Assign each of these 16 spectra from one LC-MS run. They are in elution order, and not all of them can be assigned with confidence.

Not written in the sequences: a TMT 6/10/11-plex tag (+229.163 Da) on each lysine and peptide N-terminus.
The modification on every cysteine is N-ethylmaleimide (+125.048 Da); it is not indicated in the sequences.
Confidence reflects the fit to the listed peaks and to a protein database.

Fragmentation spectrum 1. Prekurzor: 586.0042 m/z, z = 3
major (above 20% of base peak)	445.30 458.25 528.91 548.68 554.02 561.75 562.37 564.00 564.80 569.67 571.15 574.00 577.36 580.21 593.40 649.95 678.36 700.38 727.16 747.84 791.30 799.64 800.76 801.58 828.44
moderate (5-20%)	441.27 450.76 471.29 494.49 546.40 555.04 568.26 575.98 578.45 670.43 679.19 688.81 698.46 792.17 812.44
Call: no reliable match
Precursor neutral mass: 1754.991 Da

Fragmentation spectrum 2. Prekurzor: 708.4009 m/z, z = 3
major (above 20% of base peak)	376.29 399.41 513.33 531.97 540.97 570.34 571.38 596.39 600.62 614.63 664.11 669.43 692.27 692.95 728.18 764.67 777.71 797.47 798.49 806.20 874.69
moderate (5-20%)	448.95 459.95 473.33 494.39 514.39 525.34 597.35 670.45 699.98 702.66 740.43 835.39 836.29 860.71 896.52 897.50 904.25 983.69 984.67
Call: SHAAPAATSGFVGAVGHK, 99%
Mass error: +5.6 ppm | Precursor neutral mass: 2122.181 Da | Specificity: one end was not made by the enzyme | Residues the ladder does not order: H2-A3, P5-G10
Identified fragments: 376.29 is y1 | 513.33 is y2 | 570.34 is y3 | 669.43 is y4 | 740.43 is y5 | 797.47 is y6 | 399.41 is y6++ | 896.52 is y7 | 448.95 is y7++ | 764.67 is y14++ | 904.25 is y17++ | 525.34 is b3 | 596.39 is b4 | 540.97 is b10++ | 614.63 is b11++ | 664.11 is b12++ | 692.27 is b13++ | 728.18 is b14++ | 777.71 is b15++ | 806.20 is b16++ | 874.69 is b17++ | 531.97 is b10-H2O++ | 835.39 is b7 or y16++ | 702.66 is precursor-H2O+++ | 514.39 is y2 isotope | 571.38 is y3 isotope | 597.35 is b4 isotope | 670.45 is y4 isotope | 798.49 is y6 isotope | 897.50 is y7 isotope

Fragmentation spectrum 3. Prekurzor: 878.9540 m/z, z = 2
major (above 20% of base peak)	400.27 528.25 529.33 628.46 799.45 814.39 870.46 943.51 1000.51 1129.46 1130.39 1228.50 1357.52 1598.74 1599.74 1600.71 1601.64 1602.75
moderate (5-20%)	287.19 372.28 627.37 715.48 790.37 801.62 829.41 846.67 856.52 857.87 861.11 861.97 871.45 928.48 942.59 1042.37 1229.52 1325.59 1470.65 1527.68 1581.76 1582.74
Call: GIQ[Deamidated]VSNNGPCLGSR, 98%
Mass error: +9.0 ppm | Precursor neutral mass: 1755.893 Da | Residues the ladder does not order: P9-C10, L11-S13
Identified fragments: 814.39 is y7 | 928.48 is y8 | 1042.37 is y9 | 1129.46 is y10 | 1228.50 is y11 | 1357.52 is y12 | 1470.65 is y13 | 287.19 is b1 | 400.27 is b2 | 529.33 is b3 | 628.46 is b4 | 715.48 is b5 | 829.41 is b6 | 943.51 is b7 | 1000.51 is b8 | 1325.59 is b10 | 1582.74 is b13 | 372.28 is a2 | 1130.39 is y10 isotope | 1229.52 is y11 isotope

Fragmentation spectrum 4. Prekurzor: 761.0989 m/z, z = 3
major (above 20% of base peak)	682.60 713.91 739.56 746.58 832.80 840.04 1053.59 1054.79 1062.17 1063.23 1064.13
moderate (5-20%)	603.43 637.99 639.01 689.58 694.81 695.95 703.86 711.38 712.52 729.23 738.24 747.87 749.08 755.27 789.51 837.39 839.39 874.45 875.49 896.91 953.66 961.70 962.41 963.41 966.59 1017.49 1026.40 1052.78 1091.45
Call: EEEELFKQGELNK isolated at M+1, 99%
Precursor neutral mass: 2280.275 Da (M+1 peak) | Residues the ladder does not order: E4-L5, G9-E10, L11-K13
Identified fragments: 603.43 is y3 | 789.51 is y5 | 637.99 is y7++ | 711.38 is y8++ | 832.80 is y10++ | 961.70 is y12++ | 682.60 is b7++ | 746.58 is b8++ | 839.39 is b10++

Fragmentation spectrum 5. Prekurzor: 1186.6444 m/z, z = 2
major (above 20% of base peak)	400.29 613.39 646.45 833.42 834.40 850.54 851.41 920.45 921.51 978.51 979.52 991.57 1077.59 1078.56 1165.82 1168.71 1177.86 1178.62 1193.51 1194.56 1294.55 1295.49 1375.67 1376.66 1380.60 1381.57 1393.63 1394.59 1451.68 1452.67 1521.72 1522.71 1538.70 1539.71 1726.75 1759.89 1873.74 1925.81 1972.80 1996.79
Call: AVVNGYSASDTVGAGFAQAK isolated at M+1, 99%
Precursor neutral mass: 2371.274 Da (M+1 peak) | Residues the ladder does not order: A1-V2, V3-N4, G5-Y6, G15-F16, A17-K20
Identified fragments: 646.45 is y4 | 850.54 is y6 | 921.51 is y7 | 978.51 is y8 | 1077.59 is y9 | 1178.62 is y10 | 1380.60 is y12 | 1451.68 is y13 | 1538.70 is y14 | 400.29 is b2 | 613.39 is b4 | 833.42 is b6 | 920.45 is b7 | 991.57 is b8 | 1078.56 is b9 | 1193.51 is b10 | 1294.55 is b11 | 1393.63 is b12 | 1521.72 is b14 | 1375.67 is b12-H2O | 1376.66 is b12-NH3 | 834.40 is b6 isotope | 1295.49 is b11 isotope | 1452.67 is y13 isotope

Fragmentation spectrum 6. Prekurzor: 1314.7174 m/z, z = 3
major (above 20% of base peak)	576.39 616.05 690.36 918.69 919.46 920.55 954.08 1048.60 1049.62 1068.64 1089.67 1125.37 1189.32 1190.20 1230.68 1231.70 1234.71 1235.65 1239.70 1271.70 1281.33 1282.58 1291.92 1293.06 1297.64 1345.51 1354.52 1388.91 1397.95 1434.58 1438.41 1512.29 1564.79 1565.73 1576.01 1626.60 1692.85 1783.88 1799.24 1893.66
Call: DLTQAKN[Deamidated]GFSSVQATQLQTTQSVEGATGSAVK isolated at M+1, 85%
Precursor neutral mass: 3941.130 Da (M+1 peak) | Residues the ladder does not order: L2-N7, G8-Q13, T15-Q16, T20-Q21, G25-A26, G28-V31
Identified fragments: 690.36 is y5 | 919.46 is y8 | 1048.60 is y9 | 1234.71 is y11 | 1564.79 is y14 | 1692.85 is y15 | 1799.24 is y31++ | 1230.68 is b7 | 616.05 is b7++ | 918.69 is b13++ | 954.08 is b14++ | 1068.64 is b16++ | 1125.37 is b17++ | 1189.32 is b18++ | 1239.70 is b19++ | 1354.52 is b21++ | 1397.95 is b22++ | 1576.01 is b26++ | 1626.60 is b27++ | 1783.88 is b31++ | 1281.33 is b20-H2O++ | 1438.41 is b23-H2O++ | 920.55 is y8 isotope | 1231.70 is b7 isotope | 1235.65 is y11 isotope | 1565.73 is y14 isotope

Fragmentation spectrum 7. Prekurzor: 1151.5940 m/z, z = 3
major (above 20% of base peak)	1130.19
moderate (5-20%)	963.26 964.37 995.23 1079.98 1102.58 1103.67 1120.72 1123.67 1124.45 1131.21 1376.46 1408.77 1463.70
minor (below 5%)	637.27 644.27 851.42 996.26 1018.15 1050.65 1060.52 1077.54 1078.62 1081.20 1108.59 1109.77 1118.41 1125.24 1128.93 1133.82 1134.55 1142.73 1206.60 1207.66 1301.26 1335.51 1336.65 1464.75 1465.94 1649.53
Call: YEDTLLLEEQPTAGENEMVIM[Oxidation]RPGNK isolated at M+1, 70%; or YEDTLLLEEQPTAGENEMVIMRP[Oxidation]GNK isolated at M+1, 15%; or YEDTLLLEEQPTAGENEM[Oxidation]VIMRPGNK isolated at M+1, 5%
These differ only in where the modification sits.
Precursor neutral mass: 3451.760 Da (M+1 peak)
Identified fragments (best match): 644.27 is y4 | 1060.52 is y7 | 1123.67 is y18++ | 1301.26 is y21++ | 637.27 is b3 | 851.42 is b5 | 964.37 is b6 | 1077.54 is b7 | 1206.60 is b8 | 1335.51 is b9 | 1463.70 is b10 | 1078.62 is b7 isotope | 1207.66 is b8 isotope | 1336.65 is b9 isotope | 1464.75 is b10 isotope

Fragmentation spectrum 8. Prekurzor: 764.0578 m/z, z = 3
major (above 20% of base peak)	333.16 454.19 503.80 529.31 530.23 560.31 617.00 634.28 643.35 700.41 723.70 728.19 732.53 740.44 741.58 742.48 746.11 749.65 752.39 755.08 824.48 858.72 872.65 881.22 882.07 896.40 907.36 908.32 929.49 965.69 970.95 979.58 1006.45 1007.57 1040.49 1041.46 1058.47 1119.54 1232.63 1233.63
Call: FDSN[Deamidated]NVVLIEDNGNPVGTR, 50%; or FDSNN[Deamidated]VVLIEDNGNPVGTR, 45%
These differ only in where the modification sits.
Precursor neutral mass: 2289.152 Da
Identified fragments (best match): 333.16 is y3 | 529.31 is y5 | 643.35 is y6 | 700.41 is y7 | 929.49 is y9 | 907.36 is b6 | 454.19 is b6++ | 1006.45 is b7 | 1119.54 is b8 | 1232.63 is b9 | 617.00 is b9++ | 824.48 is b13++ | 881.22 is b14++ | 979.58 is b16++ | 1040.49 is y10-H2O | 1041.46 is y10-NH3 | 872.65 is b14-H2O++ | 634.28 is y12-NH3++ or y12-H2O++ | 1058.47 is y10 or b18++ | 908.32 is b6 isotope | 1007.57 is b7 isotope | 1233.63 is b9 isotope

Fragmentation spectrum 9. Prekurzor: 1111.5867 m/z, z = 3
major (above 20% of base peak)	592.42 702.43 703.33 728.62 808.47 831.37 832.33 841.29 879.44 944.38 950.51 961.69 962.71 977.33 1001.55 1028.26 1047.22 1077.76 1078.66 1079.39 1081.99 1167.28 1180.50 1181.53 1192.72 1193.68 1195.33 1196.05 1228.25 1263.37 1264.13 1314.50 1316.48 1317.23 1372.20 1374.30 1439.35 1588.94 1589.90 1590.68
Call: EVEDELGPKPQLEMVTEAATDTS[Formyl]K, 50%; or EVEDELGPKPQLEMVTEAATDT[Formyl]SK, 35%
These differ only in where the modification sits.
Precursor neutral mass: 3331.738 Da
Identified fragments (best match): 592.42 is y3 | 808.47 is y5 | 879.44 is y6 | 950.51 is y7 | 1079.39 is y8 | 1180.50 is y9 | 1195.33 is y18++ | 1316.48 is y20++ | 702.43 is b4 | 831.37 is b5 | 944.38 is b6 | 1001.55 is b7 | 728.62 is b9++ | 841.29 is b11++ | 1263.37 is b19++ | 1181.53 is y9 isotope

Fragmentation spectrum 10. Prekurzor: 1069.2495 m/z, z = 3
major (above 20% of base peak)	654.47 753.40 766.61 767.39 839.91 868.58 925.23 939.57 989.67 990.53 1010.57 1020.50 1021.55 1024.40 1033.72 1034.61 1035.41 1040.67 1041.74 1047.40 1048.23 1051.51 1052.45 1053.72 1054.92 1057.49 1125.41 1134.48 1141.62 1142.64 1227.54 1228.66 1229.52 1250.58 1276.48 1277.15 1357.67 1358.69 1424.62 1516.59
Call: KTFSHELS[Formyl]DFGLESTTGEVPVVAIR, 55%; or KTFS[Formyl]HELSDFGLESTTGEVPVVAIR, 20%; or KT[Formyl]FSHELSDFGLESTTGEVPVVAIR, 10%
These differ only in where the modification sits.
Precursor neutral mass: 3204.727 Da
Identified fragments (best match): 654.47 is y6 | 753.40 is y7 | 939.57 is y9 | 1040.67 is y10 | 1141.62 is y11 | 1357.67 is y13 | 1142.64 is y21++ | 766.61 is b9++ | 839.91 is b10++ | 868.58 is b11++ | 925.23 is b12++ | 989.67 is b13++ | 1134.48 is b16++ | 1227.54 is b18++ | 1277.15 is b19++ | 1424.62 is b22++ | 1516.59 is b24++ | 1250.58 is y23-H2O++ | 1041.74 is y10 isotope | 1358.69 is y13 isotope

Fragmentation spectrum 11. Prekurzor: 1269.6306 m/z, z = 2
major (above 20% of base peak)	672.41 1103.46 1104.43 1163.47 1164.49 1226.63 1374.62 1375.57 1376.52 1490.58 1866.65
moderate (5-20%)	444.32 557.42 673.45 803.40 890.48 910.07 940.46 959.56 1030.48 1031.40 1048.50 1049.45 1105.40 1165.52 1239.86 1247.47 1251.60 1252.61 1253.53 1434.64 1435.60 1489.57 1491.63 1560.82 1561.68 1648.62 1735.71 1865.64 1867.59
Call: TIIDMSSAN[Deamidated]GVDYVIMGMPHR isolated at M+1, 90%
Precursor neutral mass: 2537.247 Da (M+1 peak) | Residues the ladder does not order: G10-D12, V14-R21
Identified fragments: 940.46 is y8 | 1103.46 is y9 | 1374.62 is y12 | 1489.57 is y13 | 1560.82 is y14 | 1865.64 is y17 | 1104.43 is y20++ | 444.32 is b2 | 557.42 is b3 | 672.41 is b4 | 803.40 is b5 | 890.48 is b6 | 1048.50 is b8 | 1163.47 is b9 | 1434.64 is b12 | 959.56 is b7-H2O | 1030.48 is b8-H2O | 673.45 is b4 isotope | 1031.40 is b8-H2O isotope | 1435.60 is b12 isotope

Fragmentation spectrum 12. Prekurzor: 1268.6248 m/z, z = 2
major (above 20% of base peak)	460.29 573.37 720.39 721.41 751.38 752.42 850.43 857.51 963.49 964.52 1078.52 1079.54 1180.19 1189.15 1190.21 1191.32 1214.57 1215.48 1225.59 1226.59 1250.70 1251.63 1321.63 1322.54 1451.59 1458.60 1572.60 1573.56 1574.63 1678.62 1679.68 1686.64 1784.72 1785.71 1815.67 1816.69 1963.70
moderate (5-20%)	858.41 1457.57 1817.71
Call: TELFHCENEDLVCFK isolated at M+1, 98%
Precursor neutral mass: 2535.235 Da (M+1 peak) | Residues the ladder does not order: T1-E2, C6-E7, N8-E9, C13-K15
Identified fragments: 751.38 is y3 | 850.43 is y4 | 963.49 is y5 | 1078.52 is y6 | 1321.63 is y8 | 1678.62 is y10 | 1815.67 is y11 | 460.29 is b2 | 573.37 is b3 | 720.39 is b4 | 857.51 is b5 | 1214.57 is b7 | 1457.57 is b9 | 1572.60 is b10 | 1784.72 is b12 | 721.41 is b4 isotope | 752.42 is y3 isotope | 858.41 is b5 isotope | 1079.54 is y6 isotope | 1322.54 is y8 isotope | 1458.60 is b9 isotope

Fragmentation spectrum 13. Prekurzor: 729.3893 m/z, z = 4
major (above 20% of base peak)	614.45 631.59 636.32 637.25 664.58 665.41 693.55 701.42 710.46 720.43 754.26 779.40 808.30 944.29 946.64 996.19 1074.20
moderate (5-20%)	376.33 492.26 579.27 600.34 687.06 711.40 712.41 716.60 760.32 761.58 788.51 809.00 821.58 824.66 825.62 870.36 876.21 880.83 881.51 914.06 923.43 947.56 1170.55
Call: GSEKPLEQTFANMVSSLGSGM[Oxidation]IR isolated at M+1, 90%
Precursor neutral mass: 2913.528 Da (M+1 peak) | Residues the ladder does not order: G1-E7, T9-F10, A11-N12, S15-L17, G20-R23
Identified fragments: 492.26 is y4 | 579.27 is y5 | 636.32 is y6 | 923.43 is y9 | 600.34 is b7++ | 664.58 is b8++ | 788.51 is b10++ | 880.83 is b12++ | 946.64 is b13++ | 996.19 is b14++ | 1074.20 is b16-H2O++ | 637.25 is y6 isotope

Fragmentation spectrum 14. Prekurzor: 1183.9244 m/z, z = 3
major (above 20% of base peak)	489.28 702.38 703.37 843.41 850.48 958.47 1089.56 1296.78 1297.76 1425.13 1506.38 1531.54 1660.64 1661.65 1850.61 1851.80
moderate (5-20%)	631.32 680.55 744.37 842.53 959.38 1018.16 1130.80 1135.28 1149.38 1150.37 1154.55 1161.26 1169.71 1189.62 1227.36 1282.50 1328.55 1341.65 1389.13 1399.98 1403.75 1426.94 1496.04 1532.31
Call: SGDAAIVDMVPGKPMCVESFS[Formyl]DYPPLGR, 20%; or SGDAAIVDMVPGKPMCVES[Formyl]FSDYPPLGR, 20%
These differ only in where the modification sits.
Precursor neutral mass: 3548.751 Da
Identified fragments (best match): 702.38 is y6 | 1296.78 is y20++ | 1403.75 is y22++ | 1496.04 is y24++ | 1531.54 is y25++ | 489.28 is b3 | 631.32 is b5 | 744.37 is b6 | 843.41 is b7 | 958.47 is b8 | 1089.56 is b9 | 850.48 is b13++ | 1425.13 is b22++ | 1506.38 is b23++ | 1227.36 is b19-H2O++ | 703.37 is y6 isotope | 959.38 is b8 isotope

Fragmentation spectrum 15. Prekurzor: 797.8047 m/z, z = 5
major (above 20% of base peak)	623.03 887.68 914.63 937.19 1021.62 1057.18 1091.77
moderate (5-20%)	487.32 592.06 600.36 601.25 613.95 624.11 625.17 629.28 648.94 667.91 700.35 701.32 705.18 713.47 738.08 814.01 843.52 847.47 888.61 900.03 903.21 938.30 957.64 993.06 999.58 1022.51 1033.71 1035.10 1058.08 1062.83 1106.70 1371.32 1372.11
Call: unassigned
Precursor neutral mass: 3983.987 Da

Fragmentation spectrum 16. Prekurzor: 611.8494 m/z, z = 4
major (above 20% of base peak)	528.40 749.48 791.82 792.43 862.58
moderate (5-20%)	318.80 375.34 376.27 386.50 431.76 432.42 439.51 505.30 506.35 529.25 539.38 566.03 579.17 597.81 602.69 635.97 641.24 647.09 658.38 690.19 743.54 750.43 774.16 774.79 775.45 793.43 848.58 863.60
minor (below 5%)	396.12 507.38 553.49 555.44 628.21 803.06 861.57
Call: IPVPILPGLPMNNHGN[Deamidated]YIVR, 40%; or IPVPILPGLPMN[Deamidated]NHGNYIVR, 25%; or IPVPILPGLPMNN[Deamidated]HGNYIVR, 15%
These differ only in where the modification sits.
Precursor neutral mass: 2443.368 Da
Identified fragments (best match): 658.38 is y11++ | 439.51 is y11+++ | 743.54 is y13++ | 791.82 is y14++ | 528.40 is y14+++ | 848.58 is y15++ | 539.38 is b3 | 749.48 is b5 | 862.58 is b6 | 750.43 is b5 isotope | 863.60 is b6 isotope

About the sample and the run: The sample analysed here came from Mus musculus. The digest was prepared with trypsin. Run on LTQ Orbitrap Velos, fragmented with CID. Low-resolution MS/MS; allow 0.5 m/z on fragment masses.